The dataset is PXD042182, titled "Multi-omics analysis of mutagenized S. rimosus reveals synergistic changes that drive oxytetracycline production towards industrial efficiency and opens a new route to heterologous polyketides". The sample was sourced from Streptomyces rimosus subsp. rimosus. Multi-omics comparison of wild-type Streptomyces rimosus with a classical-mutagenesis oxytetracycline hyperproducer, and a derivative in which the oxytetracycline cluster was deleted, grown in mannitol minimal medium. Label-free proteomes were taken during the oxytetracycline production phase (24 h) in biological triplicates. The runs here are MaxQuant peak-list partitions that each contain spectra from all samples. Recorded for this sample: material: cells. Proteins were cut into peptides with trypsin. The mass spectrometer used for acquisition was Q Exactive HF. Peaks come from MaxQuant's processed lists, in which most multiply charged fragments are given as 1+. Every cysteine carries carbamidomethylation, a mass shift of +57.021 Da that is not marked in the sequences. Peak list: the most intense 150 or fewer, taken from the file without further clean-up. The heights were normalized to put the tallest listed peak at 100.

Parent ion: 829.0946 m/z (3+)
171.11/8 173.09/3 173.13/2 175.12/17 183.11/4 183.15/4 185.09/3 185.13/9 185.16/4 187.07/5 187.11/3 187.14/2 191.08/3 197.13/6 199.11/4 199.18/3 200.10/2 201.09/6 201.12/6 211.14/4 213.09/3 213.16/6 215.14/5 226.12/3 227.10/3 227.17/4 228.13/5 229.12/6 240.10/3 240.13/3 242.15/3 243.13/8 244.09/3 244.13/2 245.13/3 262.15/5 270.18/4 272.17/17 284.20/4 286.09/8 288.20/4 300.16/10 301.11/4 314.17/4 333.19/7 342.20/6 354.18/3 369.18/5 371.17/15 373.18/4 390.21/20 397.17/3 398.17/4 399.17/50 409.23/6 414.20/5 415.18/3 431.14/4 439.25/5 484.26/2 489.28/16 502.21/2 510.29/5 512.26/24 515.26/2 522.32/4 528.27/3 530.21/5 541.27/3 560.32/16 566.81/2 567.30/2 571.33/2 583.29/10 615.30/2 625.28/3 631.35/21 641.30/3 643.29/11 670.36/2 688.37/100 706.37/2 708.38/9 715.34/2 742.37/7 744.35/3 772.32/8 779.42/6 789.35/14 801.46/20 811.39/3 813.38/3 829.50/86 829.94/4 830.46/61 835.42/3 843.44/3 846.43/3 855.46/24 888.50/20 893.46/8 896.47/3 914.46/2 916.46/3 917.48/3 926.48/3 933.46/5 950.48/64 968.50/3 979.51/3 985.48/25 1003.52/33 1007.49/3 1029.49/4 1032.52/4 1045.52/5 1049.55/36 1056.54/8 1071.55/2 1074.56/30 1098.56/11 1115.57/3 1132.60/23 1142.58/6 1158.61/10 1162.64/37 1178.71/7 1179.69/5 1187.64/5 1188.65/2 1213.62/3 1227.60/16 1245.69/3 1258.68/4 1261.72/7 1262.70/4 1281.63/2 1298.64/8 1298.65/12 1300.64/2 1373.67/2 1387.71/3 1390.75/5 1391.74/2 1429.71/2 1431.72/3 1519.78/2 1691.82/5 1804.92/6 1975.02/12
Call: GVNGAENFPVIEALADSLGAAVGASR (prob. 99%)
Mods: none; Molecular formula: C107H173N31O37; Calculated mass: 2484.2609 Da; Explained intensity: 33%; Backbone bonds with an ion: 17 of 25; Precursor neutral mass: 2484.262 Da; Order not fixed by the main ion series: G1-F8, P9-V10
Matched peaks: [(175.12, "y(1)"), (262.15, "y(2)"), (333.19, "y(3)"), (390.21, "y(4)"), (489.28, "y(5)"), (560.32, "y(6)"), (631.35, "y(7)"), (688.37, "y(8)"), (801.46, "y(9)"), (888.50, "y(10)"), (1003.52, "y(11)"), (1074.56, "y(12)"), (1187.64, "y(13)"), (1258.68, "y(14)"), (1387.71, "y(15)"), (789.35, "b(8)"), (985.48, "b(10)"), (1098.56, "b(11)"), (1227.60, "b(12)"), (1298.64, "b(13)"), (245.13, "y(2)-NH3"), (670.36, "y(8)-H2O"), (1056.54, "y(12)-H2O"), (772.32, "b(8)-NH3"), (200.10, "GAA internal"), (228.13, "AVG internal"), (242.15, "LGA internal"), (300.16, "LAD internal"), (314.17, "IEA internal"), (439.25, "PVIE internal"), (510.29, "PVIEA internal")]